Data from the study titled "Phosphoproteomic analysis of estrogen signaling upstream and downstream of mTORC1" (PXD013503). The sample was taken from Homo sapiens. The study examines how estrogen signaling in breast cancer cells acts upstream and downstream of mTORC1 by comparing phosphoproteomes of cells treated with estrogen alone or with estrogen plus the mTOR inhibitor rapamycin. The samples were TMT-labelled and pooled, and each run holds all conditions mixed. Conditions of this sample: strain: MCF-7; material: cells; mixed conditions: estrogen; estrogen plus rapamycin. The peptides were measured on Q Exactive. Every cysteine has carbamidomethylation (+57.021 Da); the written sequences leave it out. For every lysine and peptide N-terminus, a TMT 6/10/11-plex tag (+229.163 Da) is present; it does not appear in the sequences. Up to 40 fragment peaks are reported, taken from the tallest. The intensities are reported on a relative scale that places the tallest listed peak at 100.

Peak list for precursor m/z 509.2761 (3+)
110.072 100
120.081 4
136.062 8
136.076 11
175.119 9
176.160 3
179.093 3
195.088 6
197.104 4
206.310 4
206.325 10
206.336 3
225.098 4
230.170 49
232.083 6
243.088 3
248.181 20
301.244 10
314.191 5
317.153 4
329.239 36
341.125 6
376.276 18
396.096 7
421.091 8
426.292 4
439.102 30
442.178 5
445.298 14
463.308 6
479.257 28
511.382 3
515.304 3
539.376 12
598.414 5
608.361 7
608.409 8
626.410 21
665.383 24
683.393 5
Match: VPLSHGYS[+79.9663]K
P(correct): 98%
Explained intensity: 64%; Bonds covered: 5 of 8; Protein: RalBP1-associated Eps domain-containing protein 2 (REPS2, Q8NFH8); Position in protein: 206-214; Taxon: Homo sapiens; Observed mass: 1524.806 Da; Stretches of unproven order: H5-S8
Explained peaks: 110.072 (immonium H); 136.076 (immonium Y); 195.088 (int HG); 197.104 (int SH-CO); 225.098 (int SH); 230.170 (whole tag); 301.244 (a1); 329.239 (b1); 376.276 (y1); 426.292 (b2); 445.298 (y2-H3PO4); 511.382 (a3); 539.376 (b3); 598.414 (a4); 608.361 (y3-H3PO4); 626.410 (b4); 665.383 (y4-H3PO4)